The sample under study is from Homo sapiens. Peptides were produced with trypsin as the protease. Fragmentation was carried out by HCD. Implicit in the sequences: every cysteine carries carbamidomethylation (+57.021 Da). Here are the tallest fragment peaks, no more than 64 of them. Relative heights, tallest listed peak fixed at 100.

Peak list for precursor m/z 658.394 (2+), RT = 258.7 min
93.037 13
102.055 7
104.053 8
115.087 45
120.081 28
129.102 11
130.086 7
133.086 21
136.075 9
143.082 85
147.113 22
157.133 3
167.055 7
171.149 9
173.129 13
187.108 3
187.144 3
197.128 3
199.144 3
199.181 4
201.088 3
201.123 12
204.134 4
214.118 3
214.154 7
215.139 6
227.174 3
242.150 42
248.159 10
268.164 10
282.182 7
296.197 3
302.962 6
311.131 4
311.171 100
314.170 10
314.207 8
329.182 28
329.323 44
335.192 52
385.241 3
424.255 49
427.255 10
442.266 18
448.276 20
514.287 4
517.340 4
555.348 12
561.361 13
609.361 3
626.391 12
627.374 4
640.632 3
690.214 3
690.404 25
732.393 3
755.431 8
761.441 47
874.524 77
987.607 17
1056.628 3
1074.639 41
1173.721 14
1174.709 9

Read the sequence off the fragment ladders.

The neutral mass is 1314.773 Da for the 2+ precursor at m/z 658.394.

From a start of water plus a proton (19.018), the y ions read from the C-terminal end:
y1 147.113: +128.095 = K
y2 248.159: +101.046 = T
y3 335.192: +87.033 = S
y4 448.276: +113.084 = L/I
y5 561.361: +113.085 = L/I
y6 690.404: +129.043 = E
y7 761.441: +71.037 = A
y8 874.524: +113.083 = L/I
y9 987.607: +113.083 = L/I
y10 1074.639: +87.032 = S
The whole peptide (MH+) lies 241.14 above the last y ion, matching maybe L/I + Q; order not shown

b series, reading in from the N-terminus, initial value a proton (1.007):
b 143.082: +142.075 = a mass that would fit A + A
b 242.150: +99.068 = V
b 329.182: +87.032 = S
b 442.266: +113.084 = L/I
b 555.348: +113.082 = L/I
b 626.391: +71.043 = A
b 755.431: +129.040 = E

Putting the steps together: <142.075>VSLLAELLSTK. This is not a full sequence. Any L could be I.

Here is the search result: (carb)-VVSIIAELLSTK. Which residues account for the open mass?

142.075: (carb)-V, 142.074 by calculation
The peptide's calculated mass is 1314.776 Da.

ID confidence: 0.99
Peak identities: imm(E) at 102.055, a1 at 115.087, y1-H2O at 129.102, y1-NH3 at 130.086, b1 at 143.082, y1 at 147.113, int. SI-CO at 173.129, int. VS at 187.108, int. II-CO at 199.181, int. AE at 201.088, int. SI at 201.123, a2 at 214.154, int. II at 227.174, b2 at 242.150, y2 at 248.159, int. SII-H2O at 296.197, b3-H2O at 311.171, int. IAE at 314.170, int. SII at 314.207, b3 at 329.182, y3 at 335.192, int. SIIA at 385.241, b4-H2O at 424.255, int. IIAE at 427.255, b4 at 442.266, y4 at 448.276, b5 at 555.348, y5 at 561.361, b6 at 626.391, y6 at 690.404, b7 at 755.431, y7 at 761.441, y8 at 874.524, y9 at 987.607, y10-H2O at 1056.628, y10 at 1074.639